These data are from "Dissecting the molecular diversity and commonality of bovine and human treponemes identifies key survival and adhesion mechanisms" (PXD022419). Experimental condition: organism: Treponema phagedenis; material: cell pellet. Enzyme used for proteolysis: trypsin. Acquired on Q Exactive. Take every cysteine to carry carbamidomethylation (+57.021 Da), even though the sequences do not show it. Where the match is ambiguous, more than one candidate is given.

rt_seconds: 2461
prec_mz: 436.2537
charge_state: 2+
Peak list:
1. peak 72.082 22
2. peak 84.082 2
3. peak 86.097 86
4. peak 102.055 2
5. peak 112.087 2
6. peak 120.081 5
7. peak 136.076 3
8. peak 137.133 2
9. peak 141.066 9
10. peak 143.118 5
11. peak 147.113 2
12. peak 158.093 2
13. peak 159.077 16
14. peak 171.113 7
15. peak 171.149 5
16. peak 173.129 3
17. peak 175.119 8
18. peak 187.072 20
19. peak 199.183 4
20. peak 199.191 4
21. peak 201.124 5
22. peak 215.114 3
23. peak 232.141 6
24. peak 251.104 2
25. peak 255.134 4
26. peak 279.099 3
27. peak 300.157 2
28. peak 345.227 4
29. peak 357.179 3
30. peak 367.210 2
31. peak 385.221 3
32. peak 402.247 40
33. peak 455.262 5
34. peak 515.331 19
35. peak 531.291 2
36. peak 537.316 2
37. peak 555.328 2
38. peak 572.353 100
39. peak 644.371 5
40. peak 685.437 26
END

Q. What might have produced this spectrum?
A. {"GEIGLGIGR": "99%"}

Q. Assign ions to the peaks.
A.
175.119,y1+ +R
232.141,y2+ +G
345.227,y3+ +I
402.247,y4+ +G
515.331,y5+ +L
572.353,y6+ +G
685.437,y7+ +I
187.072,b2+ +GE
300.157,b3+ +I
357.179,b4+ +G
158.093,y1-NH3+
215.114,y2-NH3+
385.221,y4-NH3+
555.328,y6-NH3+
159.077,a2+
143.118,IG-CO internal
171.113,IG internal
86.097,imm L/I
102.055,imm E
112.087,imm R-NH3

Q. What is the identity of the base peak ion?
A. mz=572.353; ion=y6+; description=the last 6 residues (GLGIGR), charge 1+